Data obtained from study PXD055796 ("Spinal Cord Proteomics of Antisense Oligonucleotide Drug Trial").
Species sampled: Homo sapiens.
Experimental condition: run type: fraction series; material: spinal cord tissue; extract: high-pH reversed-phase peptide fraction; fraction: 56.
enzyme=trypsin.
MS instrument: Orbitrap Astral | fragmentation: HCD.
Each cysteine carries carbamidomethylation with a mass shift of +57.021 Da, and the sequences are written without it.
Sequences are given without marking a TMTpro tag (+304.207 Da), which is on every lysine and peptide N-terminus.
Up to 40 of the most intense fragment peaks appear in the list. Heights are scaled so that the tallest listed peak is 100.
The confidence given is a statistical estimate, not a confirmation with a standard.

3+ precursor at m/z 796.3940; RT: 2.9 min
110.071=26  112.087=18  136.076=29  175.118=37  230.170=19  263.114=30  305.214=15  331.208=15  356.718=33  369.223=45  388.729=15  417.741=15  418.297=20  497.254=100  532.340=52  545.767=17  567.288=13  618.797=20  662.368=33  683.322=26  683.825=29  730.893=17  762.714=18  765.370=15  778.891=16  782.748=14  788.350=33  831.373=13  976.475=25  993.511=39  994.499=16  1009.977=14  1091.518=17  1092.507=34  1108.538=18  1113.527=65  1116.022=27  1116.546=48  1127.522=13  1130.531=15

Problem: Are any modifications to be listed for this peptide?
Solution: No reportable modification.

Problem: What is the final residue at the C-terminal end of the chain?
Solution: Arginine (R)

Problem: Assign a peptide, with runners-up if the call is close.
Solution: LNPTYEEQDCGPPGRPPR
How sure: 99%

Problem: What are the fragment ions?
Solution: 497.254 is y9++, 532.340 is b2, 369.223 is y3, 993.511 is y9, 175.118 is y1, 662.368 is y6-NH3, 136.076 is imm Y, 683.825 is y12++ iso1, 683.322 is y12++, 976.475 is y9-NH3, 418.297 is b1, 618.797 is y11++, 112.087 is imm R-NH3, 1108.538 is y10, 545.767 is y10-H2O++, 305.214 is tag ion, 388.729 is y7++, 1009.977 is b15++

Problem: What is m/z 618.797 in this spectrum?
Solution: The signal at m/z 618.797 is annotated y11++: the last 11 residues (QDCGPPGRPPR), charge 2+.

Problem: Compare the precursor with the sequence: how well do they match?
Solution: The calculated m/z equals 796.3960; accordingly, the error equals -2.5 ppm.

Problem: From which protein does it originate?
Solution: SH2 domain-containing protein 5 (SH2D5, Q6ZV89), residues 388 to 405.

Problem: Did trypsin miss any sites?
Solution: No, none.